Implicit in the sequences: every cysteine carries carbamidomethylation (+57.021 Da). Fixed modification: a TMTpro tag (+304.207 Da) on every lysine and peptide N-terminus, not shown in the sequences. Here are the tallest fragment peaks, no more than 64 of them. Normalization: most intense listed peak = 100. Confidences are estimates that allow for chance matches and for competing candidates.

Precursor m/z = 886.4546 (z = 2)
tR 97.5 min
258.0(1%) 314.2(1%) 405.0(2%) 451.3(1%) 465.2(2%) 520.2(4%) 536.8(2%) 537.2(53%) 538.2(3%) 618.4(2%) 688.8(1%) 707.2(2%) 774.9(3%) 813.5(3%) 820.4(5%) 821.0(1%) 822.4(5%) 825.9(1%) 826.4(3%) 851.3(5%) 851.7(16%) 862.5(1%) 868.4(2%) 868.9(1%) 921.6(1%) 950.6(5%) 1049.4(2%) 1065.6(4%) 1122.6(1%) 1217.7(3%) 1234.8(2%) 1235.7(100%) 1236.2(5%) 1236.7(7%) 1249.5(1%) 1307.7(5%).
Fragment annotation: 537.2 (y4), 822.4 (y7 +DGL), 1049.4 (y9 +QV), 851.7 (b5), 950.6 (b6 +V), 1065.6 (b7 +D), 1122.6 (b8 +G), 1235.7 (b9 +L), 520.2 (y4-NH3), 1217.7 (b9-H2O), 538.2 (y4 isotope)
Putative peptide: FASLQVDGLPCFN [99%]
Molecular formula: C74[13C]7H123N17[15N]2O23S; Precursor error: +0.6 ppm; Share of listed intensity explained: 76%; Source protein: Dimethylglycine oxidase (KY5_1140, A0A291Q3R3); Location: 76-88; Taxon: Streptomyces formicae; Observed mass: 1770.895 Da; Termini: one end was not made by the enzyme; Order not shown by the fragments: F1-L4, P10-N13

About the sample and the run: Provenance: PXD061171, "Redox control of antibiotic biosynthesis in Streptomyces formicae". The sample material stems from Streptomyces formicae. Recorded for this sample: material: whole-cell biomass; medium: SFM agar; time: 5 days growth. Protease used: trypsin. Precursors were fragmented using CID; instrument: Orbitrap Eclipse. Expect fragment mass errors of up to 0.5 m/z.